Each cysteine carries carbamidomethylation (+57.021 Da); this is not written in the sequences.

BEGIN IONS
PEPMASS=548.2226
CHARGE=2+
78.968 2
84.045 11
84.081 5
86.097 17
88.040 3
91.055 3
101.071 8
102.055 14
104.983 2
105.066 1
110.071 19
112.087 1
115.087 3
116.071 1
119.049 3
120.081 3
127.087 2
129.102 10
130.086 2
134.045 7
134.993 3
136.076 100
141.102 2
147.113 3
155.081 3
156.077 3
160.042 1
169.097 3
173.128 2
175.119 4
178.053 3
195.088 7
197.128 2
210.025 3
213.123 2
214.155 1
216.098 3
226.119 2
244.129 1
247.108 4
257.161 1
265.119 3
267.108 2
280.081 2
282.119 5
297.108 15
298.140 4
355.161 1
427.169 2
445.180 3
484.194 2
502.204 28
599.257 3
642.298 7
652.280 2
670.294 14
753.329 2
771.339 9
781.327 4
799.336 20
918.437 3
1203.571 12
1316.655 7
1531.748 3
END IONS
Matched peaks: imm E-18 at 84.045; imm D at 88.040; imm E at 102.055; imm H at 110.071; internal GP-28 at 127.087; y1 at 134.045; imm Y at 136.076; internal PA-28 at 141.102; internal GP at 155.081; internal PA at 169.097; b2 at 195.088; internal GPA at 226.119; b3 at 282.119; y2 at 297.108; internal PAE at 298.140; internal GPAE at 355.161; b4-18 at 427.169; b4 at 445.180; b5-18 at 484.194; b5 at 502.204; b6 at 599.257; a7 at 642.298; b7-18 at 652.280; b7 at 670.294; a8 at 771.339; b8-18 at 781.327; b8 at 799.336
Top hit: HGSYGPAEYD
Match probability: 0.99
PTMs: none
Chemical formula: C48H62N12O18
Matched intensity: 69%
Backbone bonds with an ion: 8 of 9
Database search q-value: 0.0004
From protein: Filaggrin-2 (FLG2, Q5D862)
Taxon: Homo sapiens
Observed mass: 1094.431 Da
Cleavage: one end was not made by the enzyme

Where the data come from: Sample origin: Homo sapiens. Sample conditions: material: eccrine sweat; clinical group: healthy. Proteins were proteolysed with trypsin. The data come from Q Exactive Plus. The peak lists were processed by MaxQuant, which moves fragments of known charge to their 1+ m/z.